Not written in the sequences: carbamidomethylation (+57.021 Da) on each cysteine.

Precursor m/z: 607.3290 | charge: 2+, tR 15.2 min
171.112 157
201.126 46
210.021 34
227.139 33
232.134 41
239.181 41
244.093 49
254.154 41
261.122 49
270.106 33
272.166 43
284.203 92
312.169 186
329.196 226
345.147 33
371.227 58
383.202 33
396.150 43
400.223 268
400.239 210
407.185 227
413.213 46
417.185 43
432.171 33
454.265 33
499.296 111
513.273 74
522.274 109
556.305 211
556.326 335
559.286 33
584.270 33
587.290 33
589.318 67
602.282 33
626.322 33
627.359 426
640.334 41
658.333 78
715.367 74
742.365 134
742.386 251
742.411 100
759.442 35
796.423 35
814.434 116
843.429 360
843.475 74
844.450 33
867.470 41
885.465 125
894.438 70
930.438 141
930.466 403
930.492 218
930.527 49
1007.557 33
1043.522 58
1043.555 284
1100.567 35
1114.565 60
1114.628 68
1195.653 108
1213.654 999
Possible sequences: {"VALSTDAGVAPGR": "confident"}
Theoretical neutral mass: 1212.6463 Da | Observed mass: 1212.643 Da | Stretches of unproven order: P11-R13
Assigned peaks: 329.20 -> y3; 400.22 -> y4; 499.30 -> y5; 556.33 -> y6; 627.36 -> y7; 742.39 -> y8; 843.43 -> y9; 930.47 -> y10; 1043.56 -> y11; 522.27 -> y11++; 1114.57 -> y12; 171.11 -> b2; 371.23 -> b4; 658.33 -> b7; 715.37 -> b8; 814.43 -> b9; 885.47 -> b10; 312.17 -> y3-NH3; 383.20 -> y4-NH3; 413.21 -> y9-H2O++; 513.27 -> y11-H2O++; 454.27 -> b5-H2O; 640.33 -> b7-H2O; 796.42 -> b9-H2O; 867.47 -> b10-H2O; 1213.65 -> precursor; 244.09 -> int(DAG)

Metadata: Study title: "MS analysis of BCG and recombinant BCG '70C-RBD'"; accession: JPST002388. Recorded for this sample: organism: Mycobacterium bovis BCG; medium: Sauton medium; extract: SDS-PAGE gel band, in-gel trypsin digest. Digest: trypsin. Instrument for these spectra: TripleTOF 5600.